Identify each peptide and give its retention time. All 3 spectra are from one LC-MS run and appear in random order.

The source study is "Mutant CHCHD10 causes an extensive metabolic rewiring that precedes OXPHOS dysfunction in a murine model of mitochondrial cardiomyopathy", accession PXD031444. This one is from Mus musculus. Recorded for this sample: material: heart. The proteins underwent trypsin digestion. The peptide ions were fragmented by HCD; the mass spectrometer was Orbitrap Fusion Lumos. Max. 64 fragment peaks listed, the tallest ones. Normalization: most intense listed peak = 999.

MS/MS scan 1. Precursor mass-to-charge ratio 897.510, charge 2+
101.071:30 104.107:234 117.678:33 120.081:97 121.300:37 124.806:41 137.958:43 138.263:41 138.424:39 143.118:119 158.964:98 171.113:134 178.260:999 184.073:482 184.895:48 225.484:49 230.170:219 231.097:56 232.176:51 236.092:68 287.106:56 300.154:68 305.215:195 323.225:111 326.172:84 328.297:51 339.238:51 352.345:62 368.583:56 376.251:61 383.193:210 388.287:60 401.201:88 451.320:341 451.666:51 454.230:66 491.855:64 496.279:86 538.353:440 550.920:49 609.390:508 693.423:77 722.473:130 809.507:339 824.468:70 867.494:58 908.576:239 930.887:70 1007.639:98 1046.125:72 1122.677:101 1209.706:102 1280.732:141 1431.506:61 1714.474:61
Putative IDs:
#1 GLETIASDVVSLASK(+304.21) (prob. 99%)
Matched peaks:
101.071 30 none
104.107 234 none
117.678 33 none
120.081 97 none
121.300 37 none
124.806 41 none
137.958 43 none
138.263 41 none
138.424 39 none
143.118 119 a2
158.964 98 none
171.113 134 b2
178.260 999 none
184.073 482 none
184.895 48 none
225.484 49 none
230.170 219 none
231.097 56 internal-ET
232.176 51 none
236.092 68 none
287.106 56 none
300.154 68 b3
305.215 195 intact tag
323.225 111 none
326.172 84 none
328.297 51 none
339.238 51 none
352.345 62 none
368.583 56 none
376.251 61 none
383.193 210 b4-H2O
388.287 60 none
401.201 88 b4
451.320 341 y1
451.666 51 none
454.230 66 none
491.855 64 none
496.279 86 b5-H2O
538.353 440 y2
550.920 49 none
609.390 508 y3
693.423 77 none
722.473 130 y4
809.507 339 y5
824.468 70 none
867.494 58 none
908.576 239 y6
930.887 70 none
1007.639 98 y7
1046.125 72 none
1122.677 101 y8
1209.706 102 y9
1280.732 141 y10
1431.506 61 none
1714.474 61 none
Retention time: 98.6 min

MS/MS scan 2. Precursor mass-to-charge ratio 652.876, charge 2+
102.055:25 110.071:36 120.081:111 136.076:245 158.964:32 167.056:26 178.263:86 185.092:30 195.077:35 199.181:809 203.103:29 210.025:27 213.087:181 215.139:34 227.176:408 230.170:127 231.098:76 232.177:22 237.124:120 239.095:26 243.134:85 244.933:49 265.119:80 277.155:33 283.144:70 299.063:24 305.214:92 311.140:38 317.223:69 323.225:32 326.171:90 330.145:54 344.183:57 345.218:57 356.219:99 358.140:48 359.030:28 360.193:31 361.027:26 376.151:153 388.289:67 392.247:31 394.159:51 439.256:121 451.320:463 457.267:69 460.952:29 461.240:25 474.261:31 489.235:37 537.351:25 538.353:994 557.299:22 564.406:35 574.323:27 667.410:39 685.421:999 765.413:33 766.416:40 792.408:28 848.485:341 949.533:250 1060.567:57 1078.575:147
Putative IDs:
#1 LIETYFSK(+304.21) (prob. 99%)
Matched peaks:
102.055 25 imm(E)
110.071 36 none
120.081 111 imm(F)
136.076 245 imm(Y)
158.964 32 none
167.056 26 none
178.263 86 none
185.092 30 none
195.077 35 none
199.181 809 a2
203.103 29 internal-ET-CO
210.025 27 none
213.087 181 internal-ET-H2O
215.139 34 internal-IE-CO
227.176 408 b2
230.170 127 none
231.098 76 internal-ET
232.177 22 none
237.124 120 internal-TY-CO
239.095 26 none
243.134 85 internal-IE
244.933 49 none
265.119 80 internal-TY
277.155 33 none
283.144 70 internal-YF-CO
299.063 24 none
305.214 92 intact tag
311.140 38 internal-YF
317.223 69 none
323.225 32 none
326.171 90 internal-IET-H2O
330.145 54 none
344.183 57 internal-IET
345.218 57 none
356.219 99 b3
358.140 48 none
359.030 28 none
360.193 31 none
361.027 26 none
376.151 153 internal-ETY-H2O
388.289 67 none
392.247 31 none
394.159 51 internal-ETY
439.256 121 b4-H2O
451.320 463 y1
457.267 69 b4
460.952 29 none
461.240 25 none
474.261 31 none
489.235 37 none
537.351 25 none
538.353 994 y2
557.299 22 none
564.406 35 none
574.323 27 none
667.410 39 y3-H2O
685.421 999 y3
765.413 33 none
766.416 40 none
792.408 28 none
848.485 341 y4
949.533 250 y5
1060.567 57 y6-H2O
1078.575 147 y6
Retention time: 54.8 min

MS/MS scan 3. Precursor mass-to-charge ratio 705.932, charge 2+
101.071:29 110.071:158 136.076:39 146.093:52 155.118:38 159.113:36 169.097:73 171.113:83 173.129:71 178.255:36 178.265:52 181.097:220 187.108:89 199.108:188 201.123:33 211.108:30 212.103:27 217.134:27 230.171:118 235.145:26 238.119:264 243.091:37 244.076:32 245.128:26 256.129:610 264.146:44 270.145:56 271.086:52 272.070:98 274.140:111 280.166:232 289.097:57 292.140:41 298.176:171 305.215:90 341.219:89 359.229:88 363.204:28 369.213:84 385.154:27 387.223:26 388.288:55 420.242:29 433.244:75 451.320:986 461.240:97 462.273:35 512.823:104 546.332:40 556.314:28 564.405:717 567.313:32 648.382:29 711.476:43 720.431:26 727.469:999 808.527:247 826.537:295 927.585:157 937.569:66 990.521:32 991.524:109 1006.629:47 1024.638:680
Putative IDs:
#1 VSSLPTVYLK(+304.21) (prob. 99%)
Matched peaks:
101.071 29 none
110.071 158 none
136.076 39 imm(Y)
146.093 52 none
155.118 38 none
159.113 36 a2
169.097 73 b2-H2O
171.113 83 internal-PT-CO
173.129 71 internal-SL-CO
178.255 36 none
178.265 52 none
181.097 220 internal-PT-H2O
187.108 89 b2
199.108 188 internal-PT
201.123 33 internal-SL
211.108 30 none
212.103 27 none
217.134 27 none
230.171 118 none
235.145 26 none
238.119 264 none
243.091 37 none
244.076 32 none
245.128 26 none
256.129 610 b3-H2O
264.146 44 none
270.145 56 none
271.086 52 none
272.070 98 none
274.140 111 b3
280.166 232 internal-SLP-H2O
289.097 57 none
292.140 41 none
298.176 171 internal-SLP
305.215 90 intact tag
341.219 89 none
359.229 88 a4
363.204 28 none
369.213 84 b4-H2O
385.154 27 none
387.223 26 b4
388.288 55 none
420.242 29 none
433.244 75 none
451.320 986 y1
461.240 97 internal-PTVY
462.273 35 none
512.823 104 y6(2+)
546.332 40 none
556.314 28 none
564.405 717 y2
567.313 32 b6-H2O
648.382 29 none
711.476 43 none
720.431 26 none
727.469 999 y3
808.527 247 y4-H2O
826.537 295 y4
927.585 157 y5
937.569 66 none
990.521 32 none
991.524 109 none
1006.629 47 y6-H2O
1024.638 680 y6
Retention time: 61.4 min